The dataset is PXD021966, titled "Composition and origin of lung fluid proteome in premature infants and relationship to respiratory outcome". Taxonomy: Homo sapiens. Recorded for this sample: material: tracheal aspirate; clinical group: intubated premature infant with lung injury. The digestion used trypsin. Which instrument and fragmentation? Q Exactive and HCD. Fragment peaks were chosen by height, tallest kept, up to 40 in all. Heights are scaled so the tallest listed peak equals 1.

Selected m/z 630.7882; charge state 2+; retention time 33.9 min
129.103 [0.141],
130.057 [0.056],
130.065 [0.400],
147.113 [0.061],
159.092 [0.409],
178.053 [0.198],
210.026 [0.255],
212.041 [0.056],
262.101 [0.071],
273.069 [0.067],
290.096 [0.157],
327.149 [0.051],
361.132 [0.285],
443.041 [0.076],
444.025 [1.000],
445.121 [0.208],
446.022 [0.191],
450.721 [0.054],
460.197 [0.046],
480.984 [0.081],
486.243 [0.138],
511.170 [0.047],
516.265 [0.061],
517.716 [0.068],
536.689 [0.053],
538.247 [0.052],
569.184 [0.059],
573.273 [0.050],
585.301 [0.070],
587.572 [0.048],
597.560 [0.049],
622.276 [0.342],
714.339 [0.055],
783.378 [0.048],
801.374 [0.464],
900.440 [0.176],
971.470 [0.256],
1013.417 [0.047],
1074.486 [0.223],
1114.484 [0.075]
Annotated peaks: 147.113 y1 | 585.301 y5 | 714.339 y6 | 801.374 y7 | 900.440 y8 | 450.721 y8(2+) | 971.470 y9 | 486.243 y9(2+) | 1074.486 y10 | 290.096 b2 | 361.132 b3 | 460.197 b4 | 1013.417 b9 | 129.103 y1-H2O | 262.101 a2 | 622.276 precursor-NH3(2+) | 159.092 immonium W
Best hit: WCAVSEHEATK - very high, 99%
Theoretical neutral mass: 1259.5605 Da
Mass error: +1.1 ppm
Explained intensity: 48%
Bonds covered: 8 of 10
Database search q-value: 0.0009
Species: Homo sapiens
Residues the ladder does not order: H7-A9